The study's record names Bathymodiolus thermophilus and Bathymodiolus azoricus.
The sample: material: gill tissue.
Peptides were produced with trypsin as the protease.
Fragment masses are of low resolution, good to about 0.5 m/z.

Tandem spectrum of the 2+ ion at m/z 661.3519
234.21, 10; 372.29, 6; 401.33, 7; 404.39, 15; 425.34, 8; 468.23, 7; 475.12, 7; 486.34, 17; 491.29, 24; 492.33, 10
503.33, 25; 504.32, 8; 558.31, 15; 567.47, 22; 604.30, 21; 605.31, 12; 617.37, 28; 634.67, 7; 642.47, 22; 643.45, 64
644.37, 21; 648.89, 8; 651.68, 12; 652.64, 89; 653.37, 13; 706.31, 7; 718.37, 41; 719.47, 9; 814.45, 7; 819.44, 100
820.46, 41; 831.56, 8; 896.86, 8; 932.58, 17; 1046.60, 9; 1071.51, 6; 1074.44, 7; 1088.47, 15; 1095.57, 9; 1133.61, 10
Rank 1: STSNITNLSGLSK [high]
Molecular formula: C54H96N16O22
Calculated monoisotopic mass: 1320.6885 Da
Precursor mass error: +0.6 ppm
Cleavages seen: 8 of 12
Neutral mass: 1320.689 Da
Explained peaks:
| m/z | ion |
|---|---|
| 234.21 | y2 |
| 404.39 | y4 |
| 491.29 | y5 |
| 718.37 | y7 |
| 819.44 | y8 |
| 932.58 | y9 |
| 1046.60 | y10 |
| 1133.61 | y11 |
| 567.47 | y11^2+ |
| 503.33 | b5 |
| 831.56 | b8 |
| 1088.47 | b11 |
| 401.33 | y8-18^2+ |
| 558.31 | y11-18^2+ |
| 372.29 | b4-18 |
| 486.34 | b5-17 |
| 814.45 | b8-17 |
| 1071.51 | b11-17 |
| 475.12 | a5 |
| 604.30 | b6 or y6 |
| 652.64 | precursor-18^2+ |
| 492.33 | y5 13C |
| 504.32 | b5 13C |
| 719.47 | y7 13C |
| 820.46 | y8 13C |